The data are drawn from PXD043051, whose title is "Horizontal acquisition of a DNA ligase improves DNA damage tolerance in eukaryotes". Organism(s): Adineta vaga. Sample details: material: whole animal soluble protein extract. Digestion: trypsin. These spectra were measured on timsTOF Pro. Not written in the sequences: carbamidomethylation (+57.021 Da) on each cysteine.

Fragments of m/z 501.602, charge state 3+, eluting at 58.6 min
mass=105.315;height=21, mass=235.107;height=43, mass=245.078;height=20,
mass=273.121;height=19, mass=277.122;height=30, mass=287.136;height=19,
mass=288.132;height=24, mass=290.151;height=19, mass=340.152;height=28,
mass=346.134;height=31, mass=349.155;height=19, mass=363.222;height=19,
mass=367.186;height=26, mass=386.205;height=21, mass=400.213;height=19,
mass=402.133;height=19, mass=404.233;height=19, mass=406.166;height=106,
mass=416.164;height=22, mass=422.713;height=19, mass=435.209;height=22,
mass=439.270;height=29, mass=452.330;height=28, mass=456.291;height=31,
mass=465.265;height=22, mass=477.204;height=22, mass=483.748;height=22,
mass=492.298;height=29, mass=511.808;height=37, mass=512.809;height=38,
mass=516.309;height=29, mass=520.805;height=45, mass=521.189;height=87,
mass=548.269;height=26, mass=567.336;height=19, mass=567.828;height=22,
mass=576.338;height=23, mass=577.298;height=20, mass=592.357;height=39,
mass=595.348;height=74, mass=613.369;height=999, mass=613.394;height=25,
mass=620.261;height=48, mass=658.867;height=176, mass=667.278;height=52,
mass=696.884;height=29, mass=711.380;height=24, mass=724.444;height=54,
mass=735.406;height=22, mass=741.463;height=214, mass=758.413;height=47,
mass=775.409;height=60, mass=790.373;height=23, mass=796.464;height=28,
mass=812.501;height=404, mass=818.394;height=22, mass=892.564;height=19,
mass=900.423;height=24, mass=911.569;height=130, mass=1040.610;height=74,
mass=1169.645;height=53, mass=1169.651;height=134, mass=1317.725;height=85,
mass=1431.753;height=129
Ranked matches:
1) ADFEEVAKPLLDR, probability 0.99
Modified residues: none
Chemical formula: C67H107N17O22
Intensity explained: 64%
Order taken from the database: D12-R13
Fragment annotation: y2 +DR at 290.151; y4 +LL at 516.309; y5 +P at 613.369; y6 +K at 741.463; y7 +A at 812.501; y8 +V at 911.569; y8²⁺ at 456.291; y9 +E at 1040.610; y9²⁺ at 520.805; y10 +E at 1169.651; y11²⁺ +F at 658.867; y12 +D at 1431.753; y2-NH3 at 273.121; y3-NH3 at 386.205; y6-NH3 at 724.444; y9-H2O²⁺ at 511.808; int(DFEE) at 521.189